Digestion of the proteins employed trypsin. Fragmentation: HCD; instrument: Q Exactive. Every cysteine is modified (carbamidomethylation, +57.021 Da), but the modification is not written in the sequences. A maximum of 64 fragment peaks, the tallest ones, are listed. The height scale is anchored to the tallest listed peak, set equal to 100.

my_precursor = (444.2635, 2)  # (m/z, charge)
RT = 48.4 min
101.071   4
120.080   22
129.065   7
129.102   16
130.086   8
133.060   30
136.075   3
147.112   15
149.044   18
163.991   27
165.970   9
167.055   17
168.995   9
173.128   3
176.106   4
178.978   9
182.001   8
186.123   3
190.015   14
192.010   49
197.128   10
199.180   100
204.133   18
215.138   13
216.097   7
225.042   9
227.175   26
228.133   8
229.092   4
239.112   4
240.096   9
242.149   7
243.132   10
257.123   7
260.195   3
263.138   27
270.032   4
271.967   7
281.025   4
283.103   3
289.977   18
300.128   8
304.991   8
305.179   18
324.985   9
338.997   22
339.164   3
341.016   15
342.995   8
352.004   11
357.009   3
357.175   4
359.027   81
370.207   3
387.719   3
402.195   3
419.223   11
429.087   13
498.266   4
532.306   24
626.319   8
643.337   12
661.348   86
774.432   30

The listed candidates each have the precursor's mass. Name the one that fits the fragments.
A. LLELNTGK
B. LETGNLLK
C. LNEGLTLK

(A)

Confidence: secure, 99%
Assigned peaks: [(147.112, "y1 +K"), (204.133, "y2 +G"), (305.179, "y3 +T"), (419.223, "y4 +N"), (532.306, "y5 +L"), (661.348, "y6 +E"), (774.432, "y7 +L"), (387.719, "y7(2+)"), (227.175, "b2 +LL"), (129.102, "y1-18"), (130.086, "y1-17"), (186.123, "y2-18"), (402.195, "y4-17"), (643.337, "y6-18"), (199.180, "a2"), (339.164, "int ELN-18"), (357.175, "int ELN")]